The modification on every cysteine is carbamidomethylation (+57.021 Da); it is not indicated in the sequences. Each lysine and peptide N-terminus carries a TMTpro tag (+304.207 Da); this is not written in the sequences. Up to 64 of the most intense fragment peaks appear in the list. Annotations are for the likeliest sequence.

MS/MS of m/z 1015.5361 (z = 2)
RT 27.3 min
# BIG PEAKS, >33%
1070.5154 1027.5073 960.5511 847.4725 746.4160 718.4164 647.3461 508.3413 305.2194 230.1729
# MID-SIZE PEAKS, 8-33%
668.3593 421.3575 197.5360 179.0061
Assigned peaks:
y2 508.3413
b5 647.3461
a6 718.4164
b6 746.4160
b7 847.4725
b8 960.5511
y7 1070.5154
Proposed sequence: GGGGNVTLGECSEGK
How sure: 90%
Close rivals: none found
Formula: C71[13C]14H142N20[15N]4O30S | Monoisotopic mass: 2029.0395 Da | Intensity explained: 62% | Backbone bonds with an ion: 5 of 14 | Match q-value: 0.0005 | From protein: Huntingtin (Htt, P42859) | Residues the ladder does not order: G1-N5, G9-E13, G14-K15

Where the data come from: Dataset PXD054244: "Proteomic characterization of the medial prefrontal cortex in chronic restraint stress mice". Organism(s): Mus musculus. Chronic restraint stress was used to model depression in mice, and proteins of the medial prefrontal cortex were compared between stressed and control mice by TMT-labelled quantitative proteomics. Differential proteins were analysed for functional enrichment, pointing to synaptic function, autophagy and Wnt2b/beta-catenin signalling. Recorded for this sample: material: medial prefrontal cortex. The proteins had been digested by trypsin. Data acquired on Orbitrap Fusion Lumos.